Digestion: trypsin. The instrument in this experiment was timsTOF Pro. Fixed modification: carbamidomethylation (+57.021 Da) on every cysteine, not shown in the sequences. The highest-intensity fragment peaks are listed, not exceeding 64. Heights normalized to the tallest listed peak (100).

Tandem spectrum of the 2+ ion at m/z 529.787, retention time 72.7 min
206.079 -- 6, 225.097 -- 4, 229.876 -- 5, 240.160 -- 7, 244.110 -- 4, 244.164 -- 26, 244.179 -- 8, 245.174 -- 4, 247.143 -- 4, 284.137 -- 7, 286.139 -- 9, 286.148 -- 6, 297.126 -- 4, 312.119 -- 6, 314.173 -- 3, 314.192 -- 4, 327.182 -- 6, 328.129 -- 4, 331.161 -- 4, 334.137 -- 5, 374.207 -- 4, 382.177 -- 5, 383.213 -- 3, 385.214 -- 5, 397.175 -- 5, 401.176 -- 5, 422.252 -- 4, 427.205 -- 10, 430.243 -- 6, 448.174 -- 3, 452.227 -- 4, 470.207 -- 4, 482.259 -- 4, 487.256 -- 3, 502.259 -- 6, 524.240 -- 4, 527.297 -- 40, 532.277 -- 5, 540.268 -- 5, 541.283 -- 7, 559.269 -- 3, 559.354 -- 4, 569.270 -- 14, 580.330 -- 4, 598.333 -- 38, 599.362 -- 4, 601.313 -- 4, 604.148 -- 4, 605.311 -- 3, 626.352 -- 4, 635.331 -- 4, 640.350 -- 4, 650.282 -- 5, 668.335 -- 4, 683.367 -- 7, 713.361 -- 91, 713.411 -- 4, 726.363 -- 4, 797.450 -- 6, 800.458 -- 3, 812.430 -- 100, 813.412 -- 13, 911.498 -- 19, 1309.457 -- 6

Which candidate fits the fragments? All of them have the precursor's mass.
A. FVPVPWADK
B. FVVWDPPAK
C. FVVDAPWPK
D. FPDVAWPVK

It's C: FVVDAPWPK. Per candidate, the matched b and y ions number 4 for A, 4 for B, 9 for C and 1 for D.

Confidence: 99%
Matched peaks: 244.16 -> y2, 247.14 -> b2, 284.14 -> int(PW), 286.14 -> int(VDA), 314.17 -> int(VVD), 430.24 -> y3, 452.23 -> int(APWP), 470.21 -> int(DAPW), 527.30 -> y4, 532.28 -> b5, 598.33 -> y5, 713.36 -> y6, 812.43 -> y7, 911.50 -> y8